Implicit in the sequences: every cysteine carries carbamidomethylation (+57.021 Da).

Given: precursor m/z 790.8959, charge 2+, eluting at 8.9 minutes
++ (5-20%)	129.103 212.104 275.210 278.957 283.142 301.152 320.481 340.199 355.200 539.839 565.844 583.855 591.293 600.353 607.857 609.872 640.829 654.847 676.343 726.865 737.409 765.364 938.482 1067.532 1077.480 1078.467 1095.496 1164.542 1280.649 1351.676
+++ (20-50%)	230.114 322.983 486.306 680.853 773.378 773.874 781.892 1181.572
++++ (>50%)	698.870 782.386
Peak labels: y2 +KK 275.21; y4 +PN 486.31; y5 +N 600.35; y6 +H 737.41; y8 +NS 938.48; y9 +E 1067.53; y10 +N 1181.57; y10++ 591.29; y11 +V 1280.65; y11++ 640.83; y12 +A 1351.68; y12++ 676.34; y13++ +T 726.87; b2 +QT 230.11; b3 +A 301.15; b10 1095.50; y1-H2O 129.10; y10-NH3 1164.54; b2-H2O 212.10; b3-H2O 283.14; b10-H2O 1077.48; b10-NH3 1078.47; prec-H2O++ 781.89; prec-NH3++ 782.39; internal PNK 340.20
Assignment: QTAVNENSHNPNKK
Conf.: near certain, 99%
Lower-ranked matches: n/a
Neutral mass: 1579.777 Da
Residues the ladder does not order: N7-S8, P11-N12

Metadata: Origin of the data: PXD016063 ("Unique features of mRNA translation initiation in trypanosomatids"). Species listed for the study: Leishmania tarentolae and Trypanosoma cruzi strain CL Brener. Proteins precipitated with ammonium acetate in methanol, trypsin digested, analysed by nanoLC-MS/MS on a Q Exactive Plus with EASY-nLC 1000. The digesting enzyme was trypsin.